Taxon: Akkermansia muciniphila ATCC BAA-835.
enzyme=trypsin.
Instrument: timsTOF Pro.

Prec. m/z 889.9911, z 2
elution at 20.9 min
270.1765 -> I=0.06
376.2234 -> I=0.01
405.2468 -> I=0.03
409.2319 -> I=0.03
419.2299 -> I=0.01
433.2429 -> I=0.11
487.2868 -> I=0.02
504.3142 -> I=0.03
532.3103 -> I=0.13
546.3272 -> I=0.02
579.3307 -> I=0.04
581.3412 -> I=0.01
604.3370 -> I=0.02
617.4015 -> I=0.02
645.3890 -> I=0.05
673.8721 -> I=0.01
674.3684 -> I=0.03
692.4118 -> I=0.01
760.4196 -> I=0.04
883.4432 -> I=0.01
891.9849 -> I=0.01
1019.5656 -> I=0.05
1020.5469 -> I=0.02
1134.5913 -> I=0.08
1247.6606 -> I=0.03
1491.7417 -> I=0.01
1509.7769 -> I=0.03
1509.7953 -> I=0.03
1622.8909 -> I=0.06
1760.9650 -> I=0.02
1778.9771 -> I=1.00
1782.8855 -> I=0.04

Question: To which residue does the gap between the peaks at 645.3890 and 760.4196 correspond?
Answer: Delta = 115.0306; match: aspartate (D) (residue mass 115.0269).

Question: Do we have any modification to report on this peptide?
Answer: No, none.

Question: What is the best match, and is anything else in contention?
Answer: GVLYVLDEPTIGLHPR, near certain, 99%

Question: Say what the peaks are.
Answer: 270.18 [b3] | 376.22 [int(VLY)] | 405.25 [a4] | 409.23 [y3] | 433.24 [b4] | 504.31 [a5] | 532.31 [b5] | 579.33 [y5] | 617.40 [a6] | 645.39 [b6] | 673.87 [y12²⁺] | 692.41 [y6] | 760.42 [b7] | 1019.57 [y9] | 1134.59 [y10] | 1247.66 [y11] | 1509.80 [y13] | 1622.89 [y14] | 1778.98 [precursor]

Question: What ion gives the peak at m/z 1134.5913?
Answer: m/z 1134.5913 is assigned as y10, that is, the last 10 residues (DEPTIGLHPR), charge 1+.

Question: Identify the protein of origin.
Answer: UvrABC system protein A (Amuc_2176, B2UPV5), residues 1387 to 1402.